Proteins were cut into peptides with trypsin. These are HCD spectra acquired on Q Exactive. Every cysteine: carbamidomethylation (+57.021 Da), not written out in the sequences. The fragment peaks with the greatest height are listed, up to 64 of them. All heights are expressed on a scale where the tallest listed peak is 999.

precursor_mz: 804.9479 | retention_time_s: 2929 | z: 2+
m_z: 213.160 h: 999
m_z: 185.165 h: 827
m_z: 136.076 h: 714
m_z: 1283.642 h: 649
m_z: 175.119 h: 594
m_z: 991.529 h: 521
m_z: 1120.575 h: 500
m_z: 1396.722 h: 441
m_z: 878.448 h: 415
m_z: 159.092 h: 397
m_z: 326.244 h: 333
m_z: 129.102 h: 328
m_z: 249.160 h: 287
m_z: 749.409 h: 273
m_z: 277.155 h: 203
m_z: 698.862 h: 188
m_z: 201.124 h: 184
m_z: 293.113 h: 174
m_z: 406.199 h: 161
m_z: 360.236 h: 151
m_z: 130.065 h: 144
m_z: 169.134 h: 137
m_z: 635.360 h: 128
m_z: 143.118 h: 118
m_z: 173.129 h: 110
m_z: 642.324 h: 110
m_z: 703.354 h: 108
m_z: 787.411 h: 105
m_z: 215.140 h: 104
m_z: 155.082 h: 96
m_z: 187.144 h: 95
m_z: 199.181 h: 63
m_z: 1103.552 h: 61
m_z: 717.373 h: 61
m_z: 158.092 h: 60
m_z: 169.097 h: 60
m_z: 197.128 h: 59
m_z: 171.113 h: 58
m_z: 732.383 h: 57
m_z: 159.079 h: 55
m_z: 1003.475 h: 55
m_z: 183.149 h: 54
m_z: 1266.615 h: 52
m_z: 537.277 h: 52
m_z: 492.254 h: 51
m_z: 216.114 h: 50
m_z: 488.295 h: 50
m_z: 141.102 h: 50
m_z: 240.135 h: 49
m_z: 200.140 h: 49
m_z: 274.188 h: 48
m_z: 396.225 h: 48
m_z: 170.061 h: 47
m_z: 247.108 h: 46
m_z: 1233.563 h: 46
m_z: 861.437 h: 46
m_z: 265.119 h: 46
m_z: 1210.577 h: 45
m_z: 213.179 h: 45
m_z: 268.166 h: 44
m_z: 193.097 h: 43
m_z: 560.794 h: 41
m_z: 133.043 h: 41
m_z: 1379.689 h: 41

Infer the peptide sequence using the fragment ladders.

Precursor at m/z 804.9479 and 2+, hence neutral mass 1607.881 Da.

y series read C-terminus first; origin at water plus a proton (19.018):
y1 175.119: +156.101 = R
y3 360.236: +185.117 = a gap that could be G + K
y4 488.295: +128.059 = Q
y5 635.360: +147.065 = F
y6 749.409: +114.049 = N
y7 878.448: +129.039 = E
y8 991.529: +113.081 = L/I
y9 1120.575: +129.046 = E
y10 1283.642: +163.067 = Y
y11 1396.722: +113.080 = L/I
Interval from the last y ion to the full peptide (MH+): 212.17 = a gap that could be L/I + V

With a proton (1.007) as the starting point, the b ladder from the N-terminus reads:
b2 213.160: +212.153 = a gap that could be L/I + V
b3 326.244: +113.084 = L/I

Sequence with mass gaps: [212.153]LYELENFQ[185.117]R. L stands for leucine or isoleucine, which have the same mass.

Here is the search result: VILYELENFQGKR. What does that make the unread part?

VI accounts for the 212.153 gap (calc. 212.152).
GK accounts for the 185.117 gap (calc. 185.116).
The whole peptide comes to 1607.867 Da, against 1607.881 measured.

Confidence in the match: very high, 99%
Peak annotations:
| m/z | ion |
|---|---|
| 175.119 | y1 |
| 360.236 | y3 |
| 488.295 | y4 |
| 635.360 | y5 |
| 749.409 | y6 |
| 878.448 | y7 |
| 991.529 | y8 |
| 1120.575 | y9 |
| 560.794 | y9^2 |
| 1283.642 | y10 |
| 642.324 | y10^2 |
| 1396.722 | y11 |
| 698.862 | y11^2 |
| 213.160 | b2 |
| 326.244 | b3 |
| 158.092 | y1-17 |
| 732.383 | y6-17 |
| 1103.552 | y9-17 |
| 1266.615 | y10-17 |
| 1379.689 | y11-17 |
| 185.165 | a2 |
| 249.160 | int LY-28 |
| 265.119 | int YE-28 |
| 277.155 | int LY |
| 293.113 | int YE |
| 406.199 | int LYE |
| 136.076 | Imm-Y |